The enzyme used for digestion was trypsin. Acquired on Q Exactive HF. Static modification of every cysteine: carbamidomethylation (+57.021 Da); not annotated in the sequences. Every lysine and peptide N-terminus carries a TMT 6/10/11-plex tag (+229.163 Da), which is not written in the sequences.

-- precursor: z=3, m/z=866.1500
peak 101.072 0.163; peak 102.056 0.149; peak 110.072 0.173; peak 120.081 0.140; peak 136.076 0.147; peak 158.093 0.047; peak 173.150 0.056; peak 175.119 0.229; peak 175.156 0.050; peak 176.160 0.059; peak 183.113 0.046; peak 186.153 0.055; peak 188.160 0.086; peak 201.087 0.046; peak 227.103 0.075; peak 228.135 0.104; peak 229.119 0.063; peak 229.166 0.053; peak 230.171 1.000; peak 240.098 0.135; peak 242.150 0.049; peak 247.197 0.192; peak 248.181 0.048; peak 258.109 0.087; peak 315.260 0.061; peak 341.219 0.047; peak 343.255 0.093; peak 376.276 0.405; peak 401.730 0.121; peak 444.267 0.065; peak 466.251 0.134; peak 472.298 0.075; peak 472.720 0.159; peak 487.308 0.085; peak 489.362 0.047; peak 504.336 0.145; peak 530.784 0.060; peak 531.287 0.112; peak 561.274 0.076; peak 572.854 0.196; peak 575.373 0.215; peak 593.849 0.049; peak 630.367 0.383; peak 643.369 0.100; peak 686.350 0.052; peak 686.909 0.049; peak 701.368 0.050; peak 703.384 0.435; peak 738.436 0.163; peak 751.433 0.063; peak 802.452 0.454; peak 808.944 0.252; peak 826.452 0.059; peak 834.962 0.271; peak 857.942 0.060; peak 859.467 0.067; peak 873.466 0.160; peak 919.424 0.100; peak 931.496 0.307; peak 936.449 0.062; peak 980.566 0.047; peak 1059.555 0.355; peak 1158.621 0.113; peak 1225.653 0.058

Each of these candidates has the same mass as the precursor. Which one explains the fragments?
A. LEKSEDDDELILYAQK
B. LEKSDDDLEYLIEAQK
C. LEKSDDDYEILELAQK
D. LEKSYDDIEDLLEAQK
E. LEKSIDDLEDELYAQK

E

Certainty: almost certain
Ions assigned: immonium Q 101.072 | immonium E 102.056 | immonium Y 136.076 | tag ion 230.171 | a_1 315.260 | b_1 343.255 | y_1 376.276 | b_2 472.298 | y_2-NH3 487.308 | y_2 504.336 | b_6²⁺ 572.854 | y_3 575.373 | b_7²⁺ 630.367 | b_8²⁺ 686.909 | y_4 738.436 | b_9²⁺ 751.433 | b_10²⁺ 808.944 | b_11²⁺ 873.466 | y_6 980.566